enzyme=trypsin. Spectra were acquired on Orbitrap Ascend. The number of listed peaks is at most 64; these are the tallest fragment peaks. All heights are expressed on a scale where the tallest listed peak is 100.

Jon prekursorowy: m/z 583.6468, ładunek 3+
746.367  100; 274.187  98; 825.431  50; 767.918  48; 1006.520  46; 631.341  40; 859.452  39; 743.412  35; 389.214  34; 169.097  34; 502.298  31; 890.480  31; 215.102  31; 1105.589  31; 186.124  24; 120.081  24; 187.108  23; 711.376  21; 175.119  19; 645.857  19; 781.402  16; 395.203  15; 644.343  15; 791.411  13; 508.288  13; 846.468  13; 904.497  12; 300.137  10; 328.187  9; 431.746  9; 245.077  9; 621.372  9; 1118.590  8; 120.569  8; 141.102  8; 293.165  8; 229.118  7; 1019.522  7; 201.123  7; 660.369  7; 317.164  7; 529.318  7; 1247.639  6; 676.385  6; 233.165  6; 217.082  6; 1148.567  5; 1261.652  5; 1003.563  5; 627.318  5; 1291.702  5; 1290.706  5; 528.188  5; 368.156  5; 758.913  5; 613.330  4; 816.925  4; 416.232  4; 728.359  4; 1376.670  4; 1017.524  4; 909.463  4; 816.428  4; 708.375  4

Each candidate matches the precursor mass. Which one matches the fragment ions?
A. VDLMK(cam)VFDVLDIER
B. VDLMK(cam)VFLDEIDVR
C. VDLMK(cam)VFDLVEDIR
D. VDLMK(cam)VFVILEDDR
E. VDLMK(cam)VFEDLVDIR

VDLMK(cam)VFLDEIDVR, choice B. A count of matched b and y ions gives 14 for A, 22 for B, 16 for C, 14 for D and 17 for E.

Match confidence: fairly confident
Labelled peaks:
746.367 → y6
274.187 → y2
825.431 → y13^2
767.918 → y12^2
1006.520 → y8
631.341 → y5
859.452 → y7
743.412 → b6
389.214 → y3
502.298 → y4
890.480 → b7
215.102 → b2
1105.589 → y9
120.081 → imm F
187.108 → a2
711.376 → y11^2
175.119 → y1
645.857 → y10^2
644.343 → b5
328.187 → b3
245.077 → int DE
1118.590 → b9
229.118 → int DL
201.123 → int DL-28
317.164 → int MK(cam)
529.318 → int LMK(cam)V
1247.639 → b10
217.082 → int DE-28
1003.563 → b8
627.318 → b5-17
1291.702 → y10 isotope
1290.706 → y10
758.913 → y12-18^2
613.330 → y5-18
816.925 → y13-17^2
416.232 → int MK(cam)V
728.359 → y6-18
816.428 → y13-18^2